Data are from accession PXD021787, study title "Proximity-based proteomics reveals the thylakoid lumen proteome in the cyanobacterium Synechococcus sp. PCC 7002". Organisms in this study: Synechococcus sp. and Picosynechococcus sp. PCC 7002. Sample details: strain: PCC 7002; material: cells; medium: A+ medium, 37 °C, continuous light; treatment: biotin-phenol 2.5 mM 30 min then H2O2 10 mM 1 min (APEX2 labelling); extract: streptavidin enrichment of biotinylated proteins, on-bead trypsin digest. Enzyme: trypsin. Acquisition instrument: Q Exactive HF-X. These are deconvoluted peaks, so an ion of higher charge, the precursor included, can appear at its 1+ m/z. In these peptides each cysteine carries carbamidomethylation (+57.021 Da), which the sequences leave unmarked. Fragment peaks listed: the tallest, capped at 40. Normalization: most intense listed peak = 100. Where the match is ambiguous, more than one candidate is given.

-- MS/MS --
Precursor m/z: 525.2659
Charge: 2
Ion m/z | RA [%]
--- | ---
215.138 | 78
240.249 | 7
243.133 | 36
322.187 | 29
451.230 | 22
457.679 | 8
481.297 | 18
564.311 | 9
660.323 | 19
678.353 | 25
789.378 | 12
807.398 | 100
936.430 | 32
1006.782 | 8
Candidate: LEENLERF (firm)
Chemical formula: C46H72N12O16
Share of listed intensity explained: 85%
Bond coverage: 6 of 7
Protein: Photosystem II extrinsic protein U (psbU, P74765)
Peptide ends: one end was not made by the enzyme
Peaks accounted for: 215.138 a2; 243.133 b2; 322.187 y2; 451.230 y3; 564.311 y4; 678.353 y5; 789.378 y6-H2O; 807.398 y6; 936.430 y7